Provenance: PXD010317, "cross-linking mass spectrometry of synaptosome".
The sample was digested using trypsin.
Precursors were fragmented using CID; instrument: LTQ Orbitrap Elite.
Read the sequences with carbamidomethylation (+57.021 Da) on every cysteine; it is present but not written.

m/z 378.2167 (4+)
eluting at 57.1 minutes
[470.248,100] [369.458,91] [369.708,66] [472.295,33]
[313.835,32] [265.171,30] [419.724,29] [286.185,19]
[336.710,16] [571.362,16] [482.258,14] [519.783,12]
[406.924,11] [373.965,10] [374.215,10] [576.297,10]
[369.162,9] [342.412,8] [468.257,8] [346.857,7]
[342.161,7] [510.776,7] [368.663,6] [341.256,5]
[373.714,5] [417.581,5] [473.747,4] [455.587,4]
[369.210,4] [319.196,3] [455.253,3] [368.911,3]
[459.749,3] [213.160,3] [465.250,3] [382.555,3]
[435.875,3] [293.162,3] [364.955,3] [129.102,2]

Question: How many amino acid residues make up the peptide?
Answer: It contains 14 residues.

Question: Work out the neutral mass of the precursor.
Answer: 1508.838 Da [(m/z − 1.00728) × 4].

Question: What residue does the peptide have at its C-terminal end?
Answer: The residue is lysine (K).

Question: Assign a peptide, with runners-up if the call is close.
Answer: KVIMVTGDHPITAK (99%)

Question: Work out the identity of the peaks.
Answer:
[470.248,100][y9++] [369.458,91][?] [369.708,66][?] [472.295,33][b4]
[313.835,32][y9+++] [265.171,30][y5++] [419.724,29][y8++] [286.185,19][b5++]
[336.710,16][b6++] [571.362,16][b5] [482.258,14][b9-H2O++] [519.783,12][y10++]
[406.924,11][?] [373.965,10][?] [374.215,10][?] [576.297,10][y11-H2O++]
[369.162,9][?] [342.412,8][?] [468.257,8][?] [346.857,7][y10+++]
[342.161,7][?] [510.776,7][y10-H2O++] [368.663,6][?] [341.256,5][b3]
[373.714,5][precursor-H2O++++] [417.581,5][?] [473.747,4][?] [455.587,4][b13+++ iso1]
[369.210,4][?] [319.196,3][y3] [455.253,3][b13+++] [368.911,3][?]
[459.749,3][?] [213.160,3][internal VI] [465.250,3][?] [382.555,3][?]
[435.875,3][?] [293.162,3][?] [364.955,3][?] [129.102,2][y1-H2O]

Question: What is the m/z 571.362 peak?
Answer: The ion at m/z 571.362 is b5, corresponding to the first 5 residues (KVIMV), charge 1+.

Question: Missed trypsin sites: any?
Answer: Yes; the enzyme missed 1, after K1.

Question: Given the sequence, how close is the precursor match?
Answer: Theoretical m/z = 378.2169, thus error = -0.5 ppm.